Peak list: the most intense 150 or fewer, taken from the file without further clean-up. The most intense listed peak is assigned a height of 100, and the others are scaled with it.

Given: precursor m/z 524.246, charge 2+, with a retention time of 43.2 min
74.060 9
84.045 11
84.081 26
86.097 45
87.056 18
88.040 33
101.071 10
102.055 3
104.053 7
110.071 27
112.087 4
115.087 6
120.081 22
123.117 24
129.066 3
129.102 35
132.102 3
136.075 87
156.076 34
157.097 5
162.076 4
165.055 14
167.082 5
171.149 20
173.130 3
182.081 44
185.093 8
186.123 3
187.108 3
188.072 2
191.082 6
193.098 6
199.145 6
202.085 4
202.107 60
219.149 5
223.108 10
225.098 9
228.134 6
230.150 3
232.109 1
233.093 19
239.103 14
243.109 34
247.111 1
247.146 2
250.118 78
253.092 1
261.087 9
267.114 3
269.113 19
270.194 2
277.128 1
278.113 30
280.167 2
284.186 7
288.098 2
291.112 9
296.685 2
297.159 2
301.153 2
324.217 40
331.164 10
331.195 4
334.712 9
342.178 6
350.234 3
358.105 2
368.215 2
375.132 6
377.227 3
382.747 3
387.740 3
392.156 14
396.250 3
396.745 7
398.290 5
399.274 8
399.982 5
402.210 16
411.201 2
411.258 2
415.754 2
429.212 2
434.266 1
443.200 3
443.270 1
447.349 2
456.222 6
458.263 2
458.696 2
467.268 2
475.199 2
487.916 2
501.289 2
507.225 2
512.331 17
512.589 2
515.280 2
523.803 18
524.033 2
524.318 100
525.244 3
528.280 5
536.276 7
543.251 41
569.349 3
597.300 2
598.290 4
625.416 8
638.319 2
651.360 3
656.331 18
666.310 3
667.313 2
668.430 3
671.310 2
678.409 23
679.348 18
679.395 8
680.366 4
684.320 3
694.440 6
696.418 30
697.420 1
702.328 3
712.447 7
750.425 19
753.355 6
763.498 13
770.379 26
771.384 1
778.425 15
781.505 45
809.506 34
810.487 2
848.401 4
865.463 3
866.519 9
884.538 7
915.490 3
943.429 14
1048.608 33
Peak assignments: y1 +H at 156.076, y2 +S at 243.109, y3 +V at 342.178, y4 +N at 456.222, y5 +S at 543.251, y6 +I at 656.331, y7 +N at 770.379, b2 +NY at 278.113, b3 +N at 392.156, y2-H2O at 225.098, y6-H2O at 638.319, y7-NH3 at 753.355, b2-NH3 at 261.087, b3-NH3 at 375.132, a1 at 87.056, a2 at 250.118, int(NISN) at 429.212, Imm-L/I at 86.097, Imm-H at 110.071, Imm-Y at 136.075, y7 13C at 771.384
Best hit: NYNISNVSH
Chance of being right: 99%
Chemical formula: C44H66N14O16
Monoisotopic mass: 1046.4781 Da
Backbone bonds with an ion: 7 of 8
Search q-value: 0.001
Protein's organism: Homo sapiens
Measured neutral mass: 1046.477 Da
Residues the ladder does not order: N1-Y2

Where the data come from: The analysed material came from Homo sapiens. Sample conditions: extract: MHC class I immunoprecipitated peptides. The peptides were not produced by a protease digestion step. Tandem mass spectra were obtained on orbitrap.